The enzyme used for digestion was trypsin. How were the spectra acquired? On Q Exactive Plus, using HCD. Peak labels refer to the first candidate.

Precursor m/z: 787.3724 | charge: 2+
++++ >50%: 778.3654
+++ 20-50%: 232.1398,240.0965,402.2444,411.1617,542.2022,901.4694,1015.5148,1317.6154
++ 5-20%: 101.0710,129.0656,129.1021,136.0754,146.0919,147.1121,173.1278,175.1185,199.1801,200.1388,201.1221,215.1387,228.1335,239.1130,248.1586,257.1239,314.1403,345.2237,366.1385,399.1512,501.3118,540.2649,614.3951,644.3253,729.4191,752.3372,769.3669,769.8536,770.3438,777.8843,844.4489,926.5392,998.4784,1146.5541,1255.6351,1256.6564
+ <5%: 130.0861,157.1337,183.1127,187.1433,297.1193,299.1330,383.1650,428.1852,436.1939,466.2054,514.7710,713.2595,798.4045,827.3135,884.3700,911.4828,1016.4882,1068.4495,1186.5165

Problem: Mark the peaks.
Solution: y1 +R = 175.12; y2 +G = 232.14; y3 +L = 345.22; y4 +G = 402.24; y5 +V = 501.31; y6 +L = 614.40; y7 +D = 729.42; y8 +D = 844.45; y9 +G = 901.47; y10 +N = 1015.51; y11 +M = 1146.55; y13 +GN = 1317.62; b2 +QQ = 257.12; b4 +GN = 428.19; y10-NH3 = 998.48; b2-H2O = 239.11; b2-NH3 = 240.10; b3-NH3 = 297.12; b4-NH3 = 411.16; b5-NH3 = 542.20; b7-NH3 = 713.26; b8-H2O = 827.31; a1 = 101.07; precursor-H2O++ = 778.37; int. GLG = 228.13

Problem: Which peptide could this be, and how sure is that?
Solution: QQGNMNGDDLVGLGR
Reliability: 99%

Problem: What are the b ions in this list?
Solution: b2 and b4.

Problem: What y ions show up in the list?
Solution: y1, y2, y3, y4, y5, y6, y7, y8, y9, y10, y11 and y13.

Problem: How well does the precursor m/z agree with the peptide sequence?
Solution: Against the calculated m/z of 787.3730, the error is -0.8 ppm.

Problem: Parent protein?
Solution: Two-component response regulator (Mp_4g20600, A0AAF6BC10), residues 458 to 472; it is shared, with other genes numbering 1.